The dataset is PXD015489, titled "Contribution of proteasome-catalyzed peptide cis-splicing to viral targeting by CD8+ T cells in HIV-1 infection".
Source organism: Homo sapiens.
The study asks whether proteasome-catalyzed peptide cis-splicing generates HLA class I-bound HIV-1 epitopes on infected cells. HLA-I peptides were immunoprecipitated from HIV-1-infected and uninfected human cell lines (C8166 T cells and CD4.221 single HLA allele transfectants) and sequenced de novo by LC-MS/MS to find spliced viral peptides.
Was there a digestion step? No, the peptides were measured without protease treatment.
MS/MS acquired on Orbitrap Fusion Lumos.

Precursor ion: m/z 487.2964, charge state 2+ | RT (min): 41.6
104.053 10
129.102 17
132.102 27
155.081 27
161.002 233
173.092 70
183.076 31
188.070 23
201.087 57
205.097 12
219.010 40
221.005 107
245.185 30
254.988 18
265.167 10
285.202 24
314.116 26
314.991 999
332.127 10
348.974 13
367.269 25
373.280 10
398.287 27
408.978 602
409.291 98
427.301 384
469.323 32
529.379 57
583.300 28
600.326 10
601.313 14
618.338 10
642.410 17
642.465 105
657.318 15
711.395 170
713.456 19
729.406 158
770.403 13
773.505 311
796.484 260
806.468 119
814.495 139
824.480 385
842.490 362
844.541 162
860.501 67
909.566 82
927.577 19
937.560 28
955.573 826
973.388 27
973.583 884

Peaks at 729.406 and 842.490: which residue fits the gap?
The match is leucine or isoleucine (L/I): gap 113.084, residue mass 113.084.

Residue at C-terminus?
Leucine or isoleucine [L/I].

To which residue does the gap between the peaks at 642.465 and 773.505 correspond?
The spacing of 131.040 matches methionine (M), whose residue mass is 131.040.

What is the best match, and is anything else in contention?
EAMLRKIL
Confidence in the match: very high

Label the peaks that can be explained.
132.102  y1 +L
245.185  y2 +I
373.280  y3 +K
529.379  y4 +R
642.465  y5 +L
773.505  y6 +M
844.541  y7 +A
201.087  b2 +EA
332.127  b3 +M
601.313  b5 +LR
729.406  b6 +K
842.490  b7 +I
183.076  b2-H2O
314.116  b3-H2O
583.300  b5-H2O
711.395  b6-H2O
824.480  b7-H2O
173.092  a2
814.495  a7
973.583  precursor
398.287  int(LRK)
104.053  immonium M

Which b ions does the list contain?
b2, b3, b5, b6 and b7.

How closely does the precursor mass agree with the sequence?
The expected m/z is 487.2968, making the error -0.8 ppm.

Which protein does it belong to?
Spatacsin (SPG11, Q96JI7), residues 2017 to 2024.